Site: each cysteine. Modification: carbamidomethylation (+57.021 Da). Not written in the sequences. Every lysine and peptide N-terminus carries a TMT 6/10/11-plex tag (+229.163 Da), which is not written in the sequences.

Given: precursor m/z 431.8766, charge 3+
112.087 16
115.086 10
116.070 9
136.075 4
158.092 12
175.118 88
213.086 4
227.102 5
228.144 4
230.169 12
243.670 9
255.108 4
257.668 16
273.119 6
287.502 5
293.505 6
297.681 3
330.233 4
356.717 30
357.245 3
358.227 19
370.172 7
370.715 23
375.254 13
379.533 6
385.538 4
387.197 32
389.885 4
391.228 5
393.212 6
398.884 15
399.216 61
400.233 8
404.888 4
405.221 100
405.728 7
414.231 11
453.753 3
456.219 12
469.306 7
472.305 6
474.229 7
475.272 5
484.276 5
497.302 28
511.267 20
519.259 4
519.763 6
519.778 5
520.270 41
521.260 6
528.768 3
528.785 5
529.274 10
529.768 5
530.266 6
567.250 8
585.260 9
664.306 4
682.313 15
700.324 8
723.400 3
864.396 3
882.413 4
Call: QRPES[Phospho]PDR (prob. 99%)
Modifications: phosphorylation on S5
Monoisotopic mass: 1292.6077 Da
Precursor error: +0.2 ppm
Share of listed intensity explained: 61%
Bonds covered: 5 of 7
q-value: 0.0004
Neutral mass: 1292.608 Da
Residues the ladder does not order: P3-E4, P6-D7
Peak assignments:
112.087 16 imm R-NH3
115.086 10 n/a
116.070 9 n/a
136.075 4 n/a
158.092 12 y1-NH3
175.118 88 y1
213.086 4 internal-PD
227.102 5 internal-PE
228.144 4 n/a
230.169 12 tag ion
243.670 9 n/a
255.108 4 n/a
257.668 16 b2++
273.119 6 y2-NH3
287.502 5 n/a
293.505 6 n/a
297.681 3 b3-NH3++
330.233 4 a1
356.717 30 n/a
357.245 3 n/a
358.227 19 b1
370.172 7 y3-NH3
370.715 23 b4++
375.254 13 n/a
379.533 6 n/a
385.538 4 n/a
387.197 32 y3
389.885 4 n/a
391.228 5 n/a
393.212 6 n/a
398.884 15 n/a
399.216 61 prec-H3PO4+++
400.233 8 n/a
404.888 4 n/a
405.221 100 b5-H3PO4++
405.728 7 n/a
414.231 11 n/a
453.753 3 b6-H3PO4++
456.219 12 y4-H3PO4
469.306 7 n/a
472.305 6 n/a
474.229 7 n/a
475.272 5 n/a
484.276 5 n/a
497.302 28 b2-NH3
511.267 20 b7-H3PO4++
519.259 4 n/a
519.763 6 n/a
519.778 5 n/a
520.270 41 n/a
521.260 6 n/a
528.768 3 n/a
528.785 5 n/a
529.274 10 n/a
529.768 5 n/a
530.266 6 n/a
567.250 8 n/a
585.260 9 y5-H3PO4
664.306 4 n/a
682.313 15 y6-H3PO4
700.324 8 n/a
723.400 3 b4-NH3
864.396 3 n/a
882.413 4 n/a

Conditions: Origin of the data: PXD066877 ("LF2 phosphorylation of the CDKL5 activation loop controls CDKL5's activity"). The sample was obtained from Chlamydomonas reinhardtii. Experimental condition: method: TMT 6-plex, Q Exactive Plus. The enzyme used for digestion was trypsin. Precursors were fragmented using HCD.